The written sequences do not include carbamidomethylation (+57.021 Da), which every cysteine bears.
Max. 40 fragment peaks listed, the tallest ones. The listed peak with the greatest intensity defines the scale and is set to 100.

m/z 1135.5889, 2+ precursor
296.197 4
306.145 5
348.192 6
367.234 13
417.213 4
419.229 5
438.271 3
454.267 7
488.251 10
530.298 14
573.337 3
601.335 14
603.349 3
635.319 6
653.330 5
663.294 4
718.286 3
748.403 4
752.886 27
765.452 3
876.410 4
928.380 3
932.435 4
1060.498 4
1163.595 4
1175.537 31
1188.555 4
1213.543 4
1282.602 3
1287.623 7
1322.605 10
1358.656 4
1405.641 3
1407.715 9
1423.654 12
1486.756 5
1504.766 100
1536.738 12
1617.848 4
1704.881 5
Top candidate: LAYAFSLPPFSSSSEIQGAVAK
Confidence: 90%
Competing matches: -
Molecular formula: C105H160N24O32; Precursor error: +0.1 ppm; Intensity explained: 50%; Cleavages seen: 8 of 21
Ions assigned: 1504.766 = y15; 752.886 = y15 2+; 1407.715 = y14; 348.192 = b3; 635.319 = b6-H2O; 653.330 = b6; 419.229 = b4; 306.145 = internal AYA; 1704.881 = y17; 1486.756 = y15-H2O; 1617.848 = y16; 1163.595 = y12; 748.403 = b7-H2O; 573.337 = y6
Looks chimeric with: AMFNDGVLTFPAMNVNDADTK [z=2] - 663.294 = y6; 876.410 = y8; 1175.537 = y11; 1322.605 = y12; 1423.654 = y13; 1536.738 = y14

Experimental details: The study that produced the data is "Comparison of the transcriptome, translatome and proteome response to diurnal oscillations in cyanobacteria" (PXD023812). This sample is of Synechocystis sp. PCC 6803 substr. GT-I origin. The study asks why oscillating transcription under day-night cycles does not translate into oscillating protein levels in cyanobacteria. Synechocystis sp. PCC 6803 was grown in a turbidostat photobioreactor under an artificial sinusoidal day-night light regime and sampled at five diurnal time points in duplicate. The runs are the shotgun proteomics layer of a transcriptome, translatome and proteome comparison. Bead-beating lysis in 8 M urea/TEAB, DTT/CAA reduction-alkylation, Lys-C then trypsin digestion, C18 Sep-Pak cleanup; nanoLC on 50 cm C18 column, 90 min gradient, Q Exactive HF data-dependent Top 8 acquisition. Conditions of this sample: strain: PCC 6803 substrain GT-I; material: cells; medium: BG-11; setting: turbidostat photobioreactor, artificial day-night light regime, 7% CO2. Enzyme used for proteolysis: trypsin. Setup: Q Exactive HF, HCD.